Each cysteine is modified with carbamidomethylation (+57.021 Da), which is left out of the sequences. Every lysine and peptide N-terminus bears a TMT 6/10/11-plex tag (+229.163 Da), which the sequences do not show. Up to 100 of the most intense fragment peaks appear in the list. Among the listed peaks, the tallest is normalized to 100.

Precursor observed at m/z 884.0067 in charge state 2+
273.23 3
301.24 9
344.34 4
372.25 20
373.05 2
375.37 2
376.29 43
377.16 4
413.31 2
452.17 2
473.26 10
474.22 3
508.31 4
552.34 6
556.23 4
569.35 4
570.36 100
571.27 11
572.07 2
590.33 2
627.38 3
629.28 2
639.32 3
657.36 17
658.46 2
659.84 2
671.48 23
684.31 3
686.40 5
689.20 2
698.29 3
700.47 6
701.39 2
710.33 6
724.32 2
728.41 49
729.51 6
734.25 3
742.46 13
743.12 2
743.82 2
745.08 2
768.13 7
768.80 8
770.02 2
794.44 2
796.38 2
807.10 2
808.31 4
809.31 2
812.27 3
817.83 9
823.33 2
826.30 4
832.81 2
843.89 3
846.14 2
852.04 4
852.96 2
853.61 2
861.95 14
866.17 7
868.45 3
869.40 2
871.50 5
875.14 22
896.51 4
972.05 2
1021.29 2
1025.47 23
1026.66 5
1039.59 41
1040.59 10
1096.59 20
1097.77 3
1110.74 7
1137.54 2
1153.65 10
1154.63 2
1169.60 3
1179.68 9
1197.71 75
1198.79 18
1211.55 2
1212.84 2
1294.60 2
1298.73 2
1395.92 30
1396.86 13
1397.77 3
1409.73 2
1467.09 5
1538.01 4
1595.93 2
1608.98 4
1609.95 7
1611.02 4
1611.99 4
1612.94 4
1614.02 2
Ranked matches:
* AAPSTAPAEATPPK | 99%
Modifications: only the fixed ones
Chemical formula: C73[13C]8H133N17[15N]2O24
Mass error: +0.5 ppm
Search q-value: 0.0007
Taxon: Homo sapiens
Measured neutral mass: 1765.999 Da
Labelled peaks:
273.23 → a1
301.24 → b1
344.34 → a2
372.25 → b2
376.29 → y1
377.16 → y1 iso1
473.26 → y2
474.22 → y2 iso1
552.34 → y3-H2O
556.23 → b4
570.36 → y3
571.27 → y3 iso1
639.32 → b5-H2O
657.36 → b5
658.46 → b5 iso1
671.48 → y4
700.47 → a6
710.33 → b6-H2O
728.41 → b6
729.51 → b6 iso1
742.46 → y5
871.50 → y6
875.14 → precursor-H2O^2
896.51 → b8
1025.47 → b9
1026.66 → b9 iso1
1039.59 → y8
1040.59 → y8 iso1
1096.59 → b10
1097.77 → b10 iso1
1110.74 → y9
1169.60 → a11
1179.68 → b11-H2O
1197.71 → b11
1198.79 → b11 iso1
1294.60 → b12
1395.92 → y12
1396.86 → y12 iso1

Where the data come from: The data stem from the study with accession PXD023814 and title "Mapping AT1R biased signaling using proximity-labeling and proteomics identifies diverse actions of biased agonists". Biological source: Homo sapiens. Sample details: material: cells (streptavidin-enriched proximity-labeled proteins); genotype: doxycycline-inducible AT1R-APEX overexpression; extract: biotin-streptavidin enrichment; method: TMT multiplexed labeling, Orbitrap. Protease for the digest: trypsin. Fragmentation type: CID. Fragment masses are of low resolution, good to about 0.5 m/z.